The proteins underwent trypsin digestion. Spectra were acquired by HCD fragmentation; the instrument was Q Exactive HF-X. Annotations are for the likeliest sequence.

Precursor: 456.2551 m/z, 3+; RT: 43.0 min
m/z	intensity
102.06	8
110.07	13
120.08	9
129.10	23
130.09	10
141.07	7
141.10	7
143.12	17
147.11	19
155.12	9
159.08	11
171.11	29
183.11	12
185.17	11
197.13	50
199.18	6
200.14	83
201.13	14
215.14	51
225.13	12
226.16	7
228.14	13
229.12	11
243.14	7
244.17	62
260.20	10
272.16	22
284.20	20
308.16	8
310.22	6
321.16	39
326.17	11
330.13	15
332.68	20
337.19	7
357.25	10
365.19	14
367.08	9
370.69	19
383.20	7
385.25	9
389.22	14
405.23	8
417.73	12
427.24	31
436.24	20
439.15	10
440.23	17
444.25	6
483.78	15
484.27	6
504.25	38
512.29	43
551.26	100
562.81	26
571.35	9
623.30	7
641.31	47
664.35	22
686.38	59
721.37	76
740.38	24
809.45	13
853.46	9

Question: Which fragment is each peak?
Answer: 147.11 (y1), 389.22 (y4), 504.25 (y5), 641.31 (y6), 321.16 (y6^2), 740.38 (y7), 370.69 (y7^2), 853.46 (y8), 427.24 (y8^2), 483.78 (y9^2), 512.29 (y10^2), 562.81 (y11^2), 243.14 (b2), 129.10 (y1-H2O), 130.09 (y1-NH3), 200.14 (y2-H2O), 201.13 (y2-NH3), 225.13 (b2-H2O), 326.17 (b3-H2O), 383.20 (b4-H2O), 102.06 (a1), 215.14 (a2), 272.16 (int. LTG), 284.20 (int. GLL), 385.25 (int. LTGL), 110.07 (Imm-H)

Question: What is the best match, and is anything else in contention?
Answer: ELTGLLVHN[Deamidated]GNAK
Match probability: 99%

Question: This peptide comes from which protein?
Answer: Probable cell division protein WhiA (whiA, A0AB35FY62, Leuconostoc gelidum), residues 10 to 22; the same sequence is also encoded elsewhere (other genes: 1).

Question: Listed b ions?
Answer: b2.

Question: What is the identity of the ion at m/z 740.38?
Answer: m/z 740.38 is identified as y7, representing the last 7 residues (VHNGNAK), charge 1+.